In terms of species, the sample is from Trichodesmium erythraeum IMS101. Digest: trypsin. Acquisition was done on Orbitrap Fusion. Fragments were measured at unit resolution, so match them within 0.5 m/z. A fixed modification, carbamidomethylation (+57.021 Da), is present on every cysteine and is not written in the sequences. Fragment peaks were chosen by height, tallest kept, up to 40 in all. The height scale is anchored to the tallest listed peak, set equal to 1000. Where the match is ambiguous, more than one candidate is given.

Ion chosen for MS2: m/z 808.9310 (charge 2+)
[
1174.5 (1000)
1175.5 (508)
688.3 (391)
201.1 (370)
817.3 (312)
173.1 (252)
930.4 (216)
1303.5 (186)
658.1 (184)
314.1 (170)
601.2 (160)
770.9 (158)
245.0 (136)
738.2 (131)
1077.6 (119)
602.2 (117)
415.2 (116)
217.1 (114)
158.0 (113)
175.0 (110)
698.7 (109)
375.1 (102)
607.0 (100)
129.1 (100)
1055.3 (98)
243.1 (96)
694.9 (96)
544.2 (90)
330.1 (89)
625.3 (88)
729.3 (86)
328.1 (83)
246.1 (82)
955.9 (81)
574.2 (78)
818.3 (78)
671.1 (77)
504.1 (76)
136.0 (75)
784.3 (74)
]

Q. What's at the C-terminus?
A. Arginine (R).

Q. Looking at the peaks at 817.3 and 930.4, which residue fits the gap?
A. The match is leucine or isoleucine (L/I): gap 113.1, residue mass 113.1.

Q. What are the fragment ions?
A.
y1 +R: 175.0
y3 +SL: 375.1
y4 +E: 504.1
y5 +P: 601.2
y6 +S: 688.3
y7 +E: 817.3
y8 +L: 930.4
y9 +F: 1077.6
y10 +P: 1174.5
y11 +E: 1303.5
b2 +SL: 201.1
b3 +I: 314.1
y1-NH3: 158.0
y6-NH3: 671.1
a2: 173.1
a4: 415.2
y7 iso1: 818.3
y10 iso1: 1175.5

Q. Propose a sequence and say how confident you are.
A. SLIEPFLESPESLR, probability 99%

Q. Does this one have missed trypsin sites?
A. No, none.

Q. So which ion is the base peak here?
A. The ion observed at m/z 1174.5 is y10. It represents the last 10 residues (PFLESPESLR), charge 1+.

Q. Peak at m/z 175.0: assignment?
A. m/z 175.0, ion y1, the last residue (R), charge 1+.